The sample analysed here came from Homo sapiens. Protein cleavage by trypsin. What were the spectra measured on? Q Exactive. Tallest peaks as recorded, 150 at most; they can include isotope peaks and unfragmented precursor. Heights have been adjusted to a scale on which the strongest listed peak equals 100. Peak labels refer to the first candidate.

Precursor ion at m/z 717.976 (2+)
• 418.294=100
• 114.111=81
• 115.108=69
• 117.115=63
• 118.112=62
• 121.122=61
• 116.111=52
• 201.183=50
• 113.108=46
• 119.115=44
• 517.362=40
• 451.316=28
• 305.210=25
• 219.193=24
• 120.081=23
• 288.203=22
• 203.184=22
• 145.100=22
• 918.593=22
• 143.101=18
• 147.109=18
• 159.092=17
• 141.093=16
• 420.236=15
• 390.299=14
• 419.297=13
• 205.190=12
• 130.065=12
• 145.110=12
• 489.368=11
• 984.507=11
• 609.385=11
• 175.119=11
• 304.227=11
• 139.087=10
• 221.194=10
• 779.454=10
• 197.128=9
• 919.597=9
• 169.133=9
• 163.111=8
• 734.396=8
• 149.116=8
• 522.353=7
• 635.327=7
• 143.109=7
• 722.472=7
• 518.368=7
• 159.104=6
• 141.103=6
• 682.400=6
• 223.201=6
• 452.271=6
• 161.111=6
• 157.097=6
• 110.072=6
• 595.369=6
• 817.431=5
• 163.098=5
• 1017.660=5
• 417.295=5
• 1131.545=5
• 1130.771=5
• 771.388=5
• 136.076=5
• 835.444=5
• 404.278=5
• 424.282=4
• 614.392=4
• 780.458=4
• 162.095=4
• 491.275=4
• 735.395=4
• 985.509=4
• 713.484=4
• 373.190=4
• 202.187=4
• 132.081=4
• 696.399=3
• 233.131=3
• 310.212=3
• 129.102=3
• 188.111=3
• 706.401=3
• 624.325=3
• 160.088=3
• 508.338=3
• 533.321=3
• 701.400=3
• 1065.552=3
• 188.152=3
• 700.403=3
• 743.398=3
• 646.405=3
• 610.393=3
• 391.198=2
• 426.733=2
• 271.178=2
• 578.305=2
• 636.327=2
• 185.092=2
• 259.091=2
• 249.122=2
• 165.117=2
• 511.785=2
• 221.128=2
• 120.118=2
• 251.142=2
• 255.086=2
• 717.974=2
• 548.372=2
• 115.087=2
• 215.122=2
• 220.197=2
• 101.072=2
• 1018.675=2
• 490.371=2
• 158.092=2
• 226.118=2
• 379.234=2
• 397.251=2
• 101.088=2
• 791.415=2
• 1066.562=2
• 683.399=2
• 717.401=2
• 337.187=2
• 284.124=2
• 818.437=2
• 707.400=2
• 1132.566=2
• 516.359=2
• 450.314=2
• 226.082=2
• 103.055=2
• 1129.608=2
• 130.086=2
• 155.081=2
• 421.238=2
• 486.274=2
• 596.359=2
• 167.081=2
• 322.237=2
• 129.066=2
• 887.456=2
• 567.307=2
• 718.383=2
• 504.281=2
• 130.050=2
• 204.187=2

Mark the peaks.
{"418.294": "b1+", "114.111": "reporter ion", "115.108": "reporter ion", "117.115": "reporter ion", "118.112": "reporter ion", "121.122": "reporter ion", "116.111": "reporter ion", "113.108": "reporter ion", "119.115": "reporter ion", "517.362": "b2+", "451.316": "y1+", "305.210": "tag ion", "918.593": "y6+", "390.299": "a1+", "419.297": "b1+ 13C", "489.368": "a2+", "609.385": "y3+", "919.597": "y6+ 13C", "522.353": "y2+", "722.472": "y4+", "518.368": "b2+ 13C", "1017.660": "y7+", "713.484": "b4+", "310.212": "int PVL", "610.393": "y3+ 13C", "120.118": "reporter ion", "717.974": "p++", "490.371": "a2+ 13C"}

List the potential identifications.
[iTRAQ8plex]-LVPVLSAK[iTRAQ8plex] - confident, 99%
Another precursor seems to contribute: [iTRAQ8plex]-DASGVTFTWTPSSGK[iTRAQ8plex], charge 3, m/z 717.05; its peaks: b2+ 491.275, y2+ 508.338, b3+ 578.305, y3+ 595.369, b4+ 635.327, y4+ 682.400, b5+ 734.396, y5+ 779.454, b6+ 835.444